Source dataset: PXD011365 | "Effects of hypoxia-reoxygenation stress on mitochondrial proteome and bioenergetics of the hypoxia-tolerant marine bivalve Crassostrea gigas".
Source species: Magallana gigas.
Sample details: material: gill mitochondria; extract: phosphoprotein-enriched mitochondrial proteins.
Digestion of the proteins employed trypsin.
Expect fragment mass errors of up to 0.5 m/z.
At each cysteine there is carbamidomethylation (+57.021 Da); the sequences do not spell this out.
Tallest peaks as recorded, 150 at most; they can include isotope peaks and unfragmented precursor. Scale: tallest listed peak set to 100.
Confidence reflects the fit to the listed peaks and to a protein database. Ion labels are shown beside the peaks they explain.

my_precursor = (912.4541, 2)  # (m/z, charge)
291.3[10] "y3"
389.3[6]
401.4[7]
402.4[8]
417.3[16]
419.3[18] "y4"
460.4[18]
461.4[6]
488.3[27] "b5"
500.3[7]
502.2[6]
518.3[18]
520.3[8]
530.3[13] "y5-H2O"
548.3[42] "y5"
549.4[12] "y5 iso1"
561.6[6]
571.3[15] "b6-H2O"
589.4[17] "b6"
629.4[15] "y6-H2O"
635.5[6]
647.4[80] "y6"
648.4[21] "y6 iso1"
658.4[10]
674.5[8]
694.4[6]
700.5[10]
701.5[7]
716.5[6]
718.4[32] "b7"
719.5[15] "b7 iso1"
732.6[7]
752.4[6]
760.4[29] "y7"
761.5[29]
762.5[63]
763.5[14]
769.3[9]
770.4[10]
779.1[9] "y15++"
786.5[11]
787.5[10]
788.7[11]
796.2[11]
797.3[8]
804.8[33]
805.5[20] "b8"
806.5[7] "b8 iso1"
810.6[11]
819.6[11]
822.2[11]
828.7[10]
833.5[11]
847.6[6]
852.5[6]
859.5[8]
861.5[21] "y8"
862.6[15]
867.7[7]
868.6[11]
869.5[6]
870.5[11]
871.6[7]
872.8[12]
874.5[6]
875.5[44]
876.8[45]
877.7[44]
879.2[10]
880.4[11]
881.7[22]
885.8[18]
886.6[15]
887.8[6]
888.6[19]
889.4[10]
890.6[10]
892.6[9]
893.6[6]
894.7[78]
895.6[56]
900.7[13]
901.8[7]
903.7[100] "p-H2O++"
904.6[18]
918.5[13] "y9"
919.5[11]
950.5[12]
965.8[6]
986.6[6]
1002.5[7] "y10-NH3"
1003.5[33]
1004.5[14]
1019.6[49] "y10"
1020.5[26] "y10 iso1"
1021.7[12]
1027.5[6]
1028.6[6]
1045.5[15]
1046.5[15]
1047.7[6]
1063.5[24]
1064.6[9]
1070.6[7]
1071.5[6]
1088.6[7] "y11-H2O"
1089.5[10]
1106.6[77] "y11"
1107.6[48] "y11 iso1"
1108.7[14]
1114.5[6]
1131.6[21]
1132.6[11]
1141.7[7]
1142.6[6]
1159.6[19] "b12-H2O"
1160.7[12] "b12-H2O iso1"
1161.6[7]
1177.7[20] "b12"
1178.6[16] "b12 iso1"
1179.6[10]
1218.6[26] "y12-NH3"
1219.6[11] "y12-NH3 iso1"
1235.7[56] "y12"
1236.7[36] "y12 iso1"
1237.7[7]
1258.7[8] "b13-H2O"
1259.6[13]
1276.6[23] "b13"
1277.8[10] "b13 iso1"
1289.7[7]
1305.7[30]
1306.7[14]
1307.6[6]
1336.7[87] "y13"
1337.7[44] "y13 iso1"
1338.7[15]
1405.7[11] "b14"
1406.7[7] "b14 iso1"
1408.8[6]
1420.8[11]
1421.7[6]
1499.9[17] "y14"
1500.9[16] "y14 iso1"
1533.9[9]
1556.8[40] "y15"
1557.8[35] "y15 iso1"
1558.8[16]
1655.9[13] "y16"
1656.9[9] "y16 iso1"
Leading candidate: APVGYTESTGTIVEQSGK
Certainty: 99%
Calculated mass: 1822.8949 Da | Precursor error: -0.7 ppm | Backbone bonds with an ion: 14 of 17 | Precursor neutral mass: 1822.894 Da